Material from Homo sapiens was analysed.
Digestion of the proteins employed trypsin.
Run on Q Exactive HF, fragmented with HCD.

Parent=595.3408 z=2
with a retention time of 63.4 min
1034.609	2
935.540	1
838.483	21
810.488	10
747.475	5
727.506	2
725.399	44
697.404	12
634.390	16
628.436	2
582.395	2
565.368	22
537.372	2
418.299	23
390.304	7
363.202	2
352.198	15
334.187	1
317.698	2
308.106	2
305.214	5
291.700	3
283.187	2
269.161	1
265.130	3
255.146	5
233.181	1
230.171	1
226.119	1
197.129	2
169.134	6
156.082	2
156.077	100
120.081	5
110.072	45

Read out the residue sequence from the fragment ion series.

The 2+ precursor at m/z 595.3408 corresponds to a neutral mass of 1188.667 Da.

y series, reading in from the C-terminus, initial value water plus a proton (19.018):
y1 156.077: +137.059 = H
y2 255.146: +99.069 = V
y3 352.198: +97.052 = P
From the last y ion to the whole peptide (MH+): 837.48 = a gap that this step does not resolve

b ladder (N-terminus first), start = proton (1.007):
b1 418.299: +417.292 = L/I with the terminal +304.21
b2 565.368: +147.069 = F
b3 725.399: +160.031 = C(+57.02)
b4 838.483: +113.084 = L/I
b5 935.540: +97.057 = P
b6 1034.609: +99.069 = V
Last b ion to MH+ minus water: 137.05 = H

We match the spectrum to (tmtpro)-LFC(cam)IPVH, calculated mass 1188.665 Da. Caveat: nothing in these steps tells L from I.

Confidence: confident, 99%
Ion assignments:
ion	m/z
y1	156.077
H immonium	110.072
b3	725.399
b1	418.299
b2	565.368
b4	838.483
y3	352.198
a3	697.404
a4	810.488
a1	390.304
internal PV-CO	169.134
y2	255.146
F immonium	120.081
tag ion	305.214
b6	1034.609
a2	537.372
internal PV	197.129
internal FC(cam)	308.106
b5	935.540
y3-H2O	334.187